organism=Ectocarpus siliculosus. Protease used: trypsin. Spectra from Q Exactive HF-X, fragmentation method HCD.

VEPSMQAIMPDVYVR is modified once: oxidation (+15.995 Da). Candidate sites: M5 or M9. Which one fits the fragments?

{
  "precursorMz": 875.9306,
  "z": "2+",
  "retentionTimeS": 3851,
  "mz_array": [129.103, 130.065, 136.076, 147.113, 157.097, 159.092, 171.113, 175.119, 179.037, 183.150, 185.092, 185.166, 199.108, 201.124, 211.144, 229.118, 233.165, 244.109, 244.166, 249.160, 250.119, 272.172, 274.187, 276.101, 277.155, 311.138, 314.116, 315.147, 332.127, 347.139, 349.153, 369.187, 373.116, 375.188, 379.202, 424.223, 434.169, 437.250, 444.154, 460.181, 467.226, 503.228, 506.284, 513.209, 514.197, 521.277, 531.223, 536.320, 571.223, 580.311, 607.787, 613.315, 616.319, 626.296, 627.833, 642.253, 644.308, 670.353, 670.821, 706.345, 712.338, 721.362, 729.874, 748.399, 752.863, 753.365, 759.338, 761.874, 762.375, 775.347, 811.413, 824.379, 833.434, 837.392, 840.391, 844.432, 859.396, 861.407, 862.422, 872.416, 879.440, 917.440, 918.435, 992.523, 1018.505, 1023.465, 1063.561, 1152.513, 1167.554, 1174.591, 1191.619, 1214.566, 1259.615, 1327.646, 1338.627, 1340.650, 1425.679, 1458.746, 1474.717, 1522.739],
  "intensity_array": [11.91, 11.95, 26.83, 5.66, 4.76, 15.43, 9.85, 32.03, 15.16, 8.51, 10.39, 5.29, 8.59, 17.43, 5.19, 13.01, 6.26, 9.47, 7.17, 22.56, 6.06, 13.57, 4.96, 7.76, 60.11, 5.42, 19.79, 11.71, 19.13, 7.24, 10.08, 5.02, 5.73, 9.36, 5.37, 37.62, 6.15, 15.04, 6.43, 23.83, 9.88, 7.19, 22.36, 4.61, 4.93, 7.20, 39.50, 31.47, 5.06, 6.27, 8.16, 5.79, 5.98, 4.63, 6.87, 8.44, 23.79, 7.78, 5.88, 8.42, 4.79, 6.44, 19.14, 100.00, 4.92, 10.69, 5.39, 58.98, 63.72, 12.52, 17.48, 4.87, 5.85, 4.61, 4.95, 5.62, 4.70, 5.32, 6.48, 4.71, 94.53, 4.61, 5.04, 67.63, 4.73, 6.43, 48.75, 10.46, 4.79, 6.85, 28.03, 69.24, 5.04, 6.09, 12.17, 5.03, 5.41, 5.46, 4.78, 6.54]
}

The fragment evidence, y7 at 879.440, y8 at 992.523 and y9 at 1063.561, agrees with M5 but not with M9. Site: M5. Peptide: VEPSM[+15.9949]QAIMPDVYVR.

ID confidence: confident
Peak assignments: y6 at 748.399, y7 at 879.440, y8 at 992.523, y13++ M+1 at 762.375, y13++ at 761.874, y9 at 1063.561, int PSM[+15.9949]QA at 531.223, y1 at 175.119, y4 at 536.320, y10 at 1191.619, imm(Y) at 136.076, int PSM[+15.9949]QAI at 644.308, int PSM[+15.9949]-H2O at 314.116, y13-CH4SO++ at 729.874, int PSM[+15.9949] at 332.127, a2 at 201.124, y3 at 437.250, b2 at 229.118, y13-NH3++ at 753.365, int M[+15.9949]QA at 347.139, y10-NH3 at 1174.591, y13 at 1522.739, int SM[+15.9949]QA at 434.169, y13-CH4SO at 1458.746, y12 at 1425.679, b7 at 759.338, y2 at 274.187, y13-H2O++ at 752.863, b8 at 872.416